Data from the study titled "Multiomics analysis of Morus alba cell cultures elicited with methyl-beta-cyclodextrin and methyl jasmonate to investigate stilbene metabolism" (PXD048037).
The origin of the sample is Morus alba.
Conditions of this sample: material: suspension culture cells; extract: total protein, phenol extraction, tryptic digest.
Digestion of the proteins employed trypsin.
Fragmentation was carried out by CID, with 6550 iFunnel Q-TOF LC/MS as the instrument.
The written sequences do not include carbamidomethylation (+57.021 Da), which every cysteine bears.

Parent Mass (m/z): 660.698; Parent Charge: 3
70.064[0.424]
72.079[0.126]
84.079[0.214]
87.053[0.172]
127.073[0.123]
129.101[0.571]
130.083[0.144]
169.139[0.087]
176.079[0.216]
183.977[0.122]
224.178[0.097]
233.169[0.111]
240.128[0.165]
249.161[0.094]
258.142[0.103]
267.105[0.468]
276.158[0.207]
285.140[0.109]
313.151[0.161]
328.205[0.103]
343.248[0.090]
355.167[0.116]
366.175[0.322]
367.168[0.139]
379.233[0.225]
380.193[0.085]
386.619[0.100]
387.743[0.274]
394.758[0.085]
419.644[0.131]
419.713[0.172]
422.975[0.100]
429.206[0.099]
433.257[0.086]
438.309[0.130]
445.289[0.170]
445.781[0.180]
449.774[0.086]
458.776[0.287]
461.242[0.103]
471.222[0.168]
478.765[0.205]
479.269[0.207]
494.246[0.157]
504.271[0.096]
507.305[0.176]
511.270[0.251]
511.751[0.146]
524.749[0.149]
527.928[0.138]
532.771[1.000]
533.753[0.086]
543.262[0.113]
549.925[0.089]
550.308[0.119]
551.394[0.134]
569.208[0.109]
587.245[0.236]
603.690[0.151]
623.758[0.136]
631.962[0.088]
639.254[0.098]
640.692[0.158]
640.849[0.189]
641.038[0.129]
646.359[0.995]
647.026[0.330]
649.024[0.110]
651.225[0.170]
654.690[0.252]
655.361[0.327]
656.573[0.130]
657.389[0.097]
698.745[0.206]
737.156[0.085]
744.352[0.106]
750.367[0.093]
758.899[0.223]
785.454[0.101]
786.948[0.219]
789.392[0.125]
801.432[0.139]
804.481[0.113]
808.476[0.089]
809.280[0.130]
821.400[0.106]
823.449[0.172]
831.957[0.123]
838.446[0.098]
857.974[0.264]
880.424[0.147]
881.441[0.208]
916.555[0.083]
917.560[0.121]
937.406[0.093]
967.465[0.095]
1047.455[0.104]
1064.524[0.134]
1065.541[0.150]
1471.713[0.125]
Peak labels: y2 = 276.158, y4 = 504.271, y6 = 838.446, y6^2 = 419.713, y7 = 967.465, y8 = 1064.524, y8^2 = 532.771, b2 = 267.105, b3 = 366.175, b4 = 479.269, b8 = 916.555, b8^2 = 458.776, b9^2 = 507.305, b11^2 = 657.389, y1-H2O = 129.101, y2-H2O = 258.142, y6-NH3 = 821.400, b4-H2O = 461.242, b7-H2O = 785.454, b8-H2O^2 = 449.774, b13-NH3^2 = 786.948, p-H2O^3 = 654.690, internal-VIKP = 438.309, immonium P = 70.064, immonium V = 72.079, immonium K-NH3 = 84.079
Putative IDs:
  EHVIKPVIPEK[Carbamyl]YLDEK 90%
Theoretical neutral mass: 1979.0728 Da
Backbone bonds with an ion: 9 of 15
Order not fixed by the main ion series: E1-H2, K5-I8, L13-D14, E15-K16